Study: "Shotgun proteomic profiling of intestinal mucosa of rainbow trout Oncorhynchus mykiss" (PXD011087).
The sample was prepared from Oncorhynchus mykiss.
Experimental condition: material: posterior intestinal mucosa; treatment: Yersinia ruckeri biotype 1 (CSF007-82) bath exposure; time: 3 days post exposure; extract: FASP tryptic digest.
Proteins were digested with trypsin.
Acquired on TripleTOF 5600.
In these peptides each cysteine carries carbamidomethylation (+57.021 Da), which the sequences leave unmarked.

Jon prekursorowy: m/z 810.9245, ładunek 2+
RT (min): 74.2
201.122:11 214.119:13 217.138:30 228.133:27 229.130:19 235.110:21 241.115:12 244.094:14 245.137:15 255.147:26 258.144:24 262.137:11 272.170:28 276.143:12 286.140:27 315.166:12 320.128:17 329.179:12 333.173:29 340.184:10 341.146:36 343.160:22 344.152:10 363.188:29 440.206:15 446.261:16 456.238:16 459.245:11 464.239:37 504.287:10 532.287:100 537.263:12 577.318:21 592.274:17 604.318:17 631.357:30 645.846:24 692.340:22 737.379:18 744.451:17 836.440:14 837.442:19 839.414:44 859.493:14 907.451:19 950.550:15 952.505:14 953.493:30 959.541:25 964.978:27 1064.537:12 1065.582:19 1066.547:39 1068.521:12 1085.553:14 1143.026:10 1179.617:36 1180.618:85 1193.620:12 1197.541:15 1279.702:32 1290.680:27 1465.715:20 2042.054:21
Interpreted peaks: y3 +SEK (363.188), y4 +T (464.239), y5 +I (577.318), y6 +D (692.340), y7 +F (839.414), y8 +L (952.505), y9 +N (1066.547), y10 +L (1179.617), b3 +GVG (214.119), b4 +E (343.160), y2-H2O (258.144), a4 (315.166), int. VGE (286.140)
Plausible peptides:
1. GVGEVLNLFDITSEK | 99%
Modifications: none | Monoisotopic mass: 1619.8407 Da | Mass error: -3.8 ppm | Intensity explained: 24% | Bond coverage: 10 of 14